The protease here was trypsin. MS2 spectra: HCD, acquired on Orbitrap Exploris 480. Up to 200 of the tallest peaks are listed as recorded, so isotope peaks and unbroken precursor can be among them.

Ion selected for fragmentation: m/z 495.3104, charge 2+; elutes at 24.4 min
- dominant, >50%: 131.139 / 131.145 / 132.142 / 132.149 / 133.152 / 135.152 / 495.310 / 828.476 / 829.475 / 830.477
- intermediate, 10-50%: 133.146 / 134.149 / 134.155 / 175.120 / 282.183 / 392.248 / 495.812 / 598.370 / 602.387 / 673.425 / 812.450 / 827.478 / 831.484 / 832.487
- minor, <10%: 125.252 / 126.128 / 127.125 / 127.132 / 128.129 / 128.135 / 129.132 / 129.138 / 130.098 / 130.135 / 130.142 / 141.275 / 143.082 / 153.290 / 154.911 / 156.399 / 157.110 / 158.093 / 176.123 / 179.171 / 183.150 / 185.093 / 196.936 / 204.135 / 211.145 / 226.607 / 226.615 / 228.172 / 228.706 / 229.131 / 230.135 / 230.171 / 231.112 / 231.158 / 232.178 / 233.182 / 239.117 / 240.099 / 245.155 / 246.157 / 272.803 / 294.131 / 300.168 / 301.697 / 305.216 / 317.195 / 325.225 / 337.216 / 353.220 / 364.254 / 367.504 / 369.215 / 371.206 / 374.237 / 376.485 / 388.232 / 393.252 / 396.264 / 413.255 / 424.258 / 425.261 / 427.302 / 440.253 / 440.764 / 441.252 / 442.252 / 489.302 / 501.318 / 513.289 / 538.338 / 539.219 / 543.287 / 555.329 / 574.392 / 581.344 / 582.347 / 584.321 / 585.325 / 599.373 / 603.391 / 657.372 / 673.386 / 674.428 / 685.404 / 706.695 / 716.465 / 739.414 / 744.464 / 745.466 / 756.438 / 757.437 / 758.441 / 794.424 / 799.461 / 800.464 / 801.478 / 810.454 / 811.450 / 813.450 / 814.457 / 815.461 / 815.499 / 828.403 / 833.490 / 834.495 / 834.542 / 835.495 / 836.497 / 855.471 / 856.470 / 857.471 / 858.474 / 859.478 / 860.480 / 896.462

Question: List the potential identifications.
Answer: [TMTpro]-SPIAAAR (99%)

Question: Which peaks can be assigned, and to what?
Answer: 126.128 -> tag reporter | 127.125 -> tag reporter | 127.132 -> tag reporter | 128.129 -> tag reporter | 128.135 -> tag reporter | 129.132 -> tag reporter | 129.138 -> tag reporter | 130.135 -> tag reporter | 130.142 -> tag reporter | 131.139 -> tag reporter | 131.145 -> tag reporter | 132.142 -> tag reporter | 132.149 -> tag reporter | 133.146 -> tag reporter | 133.152 -> tag reporter | 134.149 -> tag reporter | 134.155 -> tag reporter | 135.152 -> tag reporter | 157.110 -> y1-18 | 158.093 -> y1-17 | 175.120 -> y1 | 176.123 -> y1 iso1 | 229.131 -> y2-17 | 230.135 -> y2-17 iso1 | 246.157 -> y2 | 282.183 -> internal PIA | 300.168 -> y3-17 | 305.216 -> tag ion | 317.195 -> y3 | 353.220 -> internal PIAA | 364.254 -> a1 | 371.206 -> y4-17 | 388.232 -> y4 | 392.248 -> b1 | 393.252 -> b1 iso1 | 424.258 -> internal PIAAA | 425.261 -> internal PIAAA iso1 | 489.302 -> b2 | 495.310 -> p(2+) | 495.812 -> p(2+) iso1 | 501.318 -> y5 | 574.392 -> a3 | 581.344 -> y6-17 | 582.347 -> y6-17 iso1 | 598.370 -> y6 | 599.373 -> y6 iso1 | 602.387 -> b3 | 603.391 -> b3 iso1 | 673.425 -> b4 | 674.428 -> b4 iso1 | 716.465 -> a5 | 744.464 -> b5 | 745.466 -> b5 iso1 | 815.499 -> b6

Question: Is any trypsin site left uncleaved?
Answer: None present.

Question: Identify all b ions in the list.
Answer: b1, b2, b3, b4, b5 and b6.

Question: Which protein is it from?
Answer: SH3 and multiple ankyrin repeat domains protein 3 (Shank3, Q4ACU6), residues 1529 to 1535.